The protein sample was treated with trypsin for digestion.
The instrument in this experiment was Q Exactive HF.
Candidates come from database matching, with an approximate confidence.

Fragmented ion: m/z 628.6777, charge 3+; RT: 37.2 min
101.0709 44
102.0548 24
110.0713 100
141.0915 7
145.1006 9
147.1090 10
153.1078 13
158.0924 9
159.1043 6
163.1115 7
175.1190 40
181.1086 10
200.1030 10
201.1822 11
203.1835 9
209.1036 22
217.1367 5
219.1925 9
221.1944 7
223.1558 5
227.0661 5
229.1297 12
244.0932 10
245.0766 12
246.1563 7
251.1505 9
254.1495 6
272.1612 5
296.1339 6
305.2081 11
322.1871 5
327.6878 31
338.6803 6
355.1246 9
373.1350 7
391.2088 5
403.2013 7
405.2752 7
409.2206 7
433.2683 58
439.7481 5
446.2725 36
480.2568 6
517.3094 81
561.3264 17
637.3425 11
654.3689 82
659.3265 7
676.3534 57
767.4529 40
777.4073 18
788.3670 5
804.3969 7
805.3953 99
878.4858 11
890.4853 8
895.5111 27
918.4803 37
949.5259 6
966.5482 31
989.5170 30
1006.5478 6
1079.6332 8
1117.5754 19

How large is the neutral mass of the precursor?
First m/z − 1.00728, then × 3: 1883.011 Da.

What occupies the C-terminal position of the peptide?
Arginine, R.

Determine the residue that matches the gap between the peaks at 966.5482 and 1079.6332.
Taking the difference yields 113.0850, in agreement with leucine or isoleucine (L/I), residue mass 113.0841.

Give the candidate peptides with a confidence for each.
1) (itraq8)-QQDELAQLHASLAR - 99%

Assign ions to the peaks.
110.0713 (H immonium) | 805.3953 (b_4+) | 654.3689 (y_6+) | 517.3094 (y_5+) | 433.2683 (b_1+) | 676.3534 (b_3+) | 101.0709 (Q immonium) | 175.1190 (y_1+) | 767.4529 (y_7+) | 918.4803 (b_5+) | 446.2725 (y_4+) | 327.6878 (y_6++) | 966.5482 (y_9+) | 989.5170 (b_6+) | 895.5111 (y_8+) | 102.0548 (E immonium) | 209.1036 (HA internal) | 1117.5754 (b_7+) | 777.4073 (a_4+) | 561.3264 (b_2+) | 229.1297 (y_2-NH3+) | 245.0766 (DE internal) | 878.4858 (y_8-NH3+) | 637.3425 (y_6-NH3+) | 244.0932 (QD internal) | 200.1030 (AQ internal) | 181.1086 (HA-CO internal) | 251.1505 (LH internal) | 355.1246 (QDE-H2O internal) | 158.0924 (y_1-NH3+) | 890.4853 (a_5+) | 1079.6332 (y_10+) | 246.1563 (y_2+) | 405.2752 (a_1+) | 409.2206 (LHAS internal) | 373.1350 (QDE internal) | 659.3265 (b_3-NH3+) | 296.1339 (HAS internal) | 254.1495 (ASL-H2O internal) | 949.5259 (y_9-NH3+) | 788.3670 (b_4-NH3+) | 227.0661 (DE-H2O internal) | 322.1871 (LHA internal) | 223.1558 (LH-CO internal) | 439.7481 (y_8-NH3++) | 272.1612 (ASL internal)

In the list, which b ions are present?
b1, b2, b3, b4, b5, b6 and b7.